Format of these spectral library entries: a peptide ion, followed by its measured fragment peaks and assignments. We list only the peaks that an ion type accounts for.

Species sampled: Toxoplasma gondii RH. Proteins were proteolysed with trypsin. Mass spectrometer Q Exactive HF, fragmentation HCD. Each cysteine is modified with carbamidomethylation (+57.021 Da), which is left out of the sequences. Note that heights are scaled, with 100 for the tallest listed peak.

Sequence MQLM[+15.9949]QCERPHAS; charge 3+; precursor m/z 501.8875
104.054 = 100 (imm(M)), 106.050 = 19 (y1+), 110.072 = 89 (imm(H)), 177.086 = 17 (y2+),
260.108 = 25 (b2+), 314.149 = 21 (y3+), 411.200 = 28 (y4+), 856.386 = 35 (y7+),
984.428 = 30 (y8+)
Estimated probability: 0.90
Other candidates: M[+15.9949]QLMQCERPHAS, probability 0.10

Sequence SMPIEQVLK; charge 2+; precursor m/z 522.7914
84.045 = 9 (imm(E-H2O)), 84.081 = 13 (imm(K-NH3)), 86.097 = 100 (imm(L/I)), 101.071 = 6 (imm(Q)),
102.056 = 7 (imm(E)), 129.102 = 19 (y1-H2O+), 130.087 = 7 (y1-NH3+), 147.113 = 17 (y1+),
191.085 = 20 (a2+), 260.197 = 5 (y2+), 413.757 = 17 (y7++), 616.368 = 9 (y5+),
729.448 = 8 (y6+), 826.501 = 8 (y7+)
Estimated probability: 0.98

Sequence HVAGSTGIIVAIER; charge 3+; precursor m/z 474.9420
110.072 = 24 (imm(H)), 143.118 = 14 (VA-CO internal), 159.077 = 7 (TG internal), 171.113 = 12 (VA internal),
175.119 = 55 (y1+), 185.129 = 9 (AI internal), 185.165 = 21 (IV-CO internal), 209.140 = 17 (a2+),
213.160 = 7 (IV internal), 215.139 = 22 (IE-CO internal), 228.135 = 9 (VAG internal), 237.135 = 17 (b2+),
243.134 = 25 (IE internal), 287.134 = 9 (y2-NH3+), 304.164 = 8 (y2+), 417.246 = 19 (y3+),
452.225 = 8 (b5+), 488.282 = 100 (y4+), 587.352 = 82 (y5+), 592.285 = 14 (b7-H2O+),
610.295 = 51 (b7+), 695.384 = 18 (a8+), 700.436 = 29 (y6+), 705.368 = 8 (b8-H2O+),
723.375 = 45 (b8+)
Estimated probability: 0.99

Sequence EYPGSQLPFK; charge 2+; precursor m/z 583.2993
84.045 = 10 (imm(E-H2O)), 84.081 = 21 (imm(K-NH3)), 86.097 = 100 (imm(L/I)), 101.072 = 10 (imm(Q)),
102.055 = 9 (a1+), 120.081 = 29 (imm(F)), 127.087 = 6 (PG-CO internal), 129.102 = 30 (y1-H2O+),
130.086 = 14 (y1-NH3+), 136.076 = 62 (imm(Y)), 147.113 = 30 (y1+), 155.081 = 17 (PG internal),
216.098 = 6 (SQ internal), 217.134 = 9 (PF-CO internal), 242.113 = 8 (PGS internal), 245.128 = 9 (PF internal),
265.118 = 77 (a2+), 294.182 = 13 (y2+), 370.171 = 22 (PGSQ internal), 391.234 = 55 (y3+),
437.245 = 55 (y8++), 483.257 = 22 (PGSQL internal), 504.321 = 11 (y4+), 719.407 = 10 (y6+),
776.431 = 39 (y7+), 873.486 = 29 (y8+)
Estimated probability: 0.99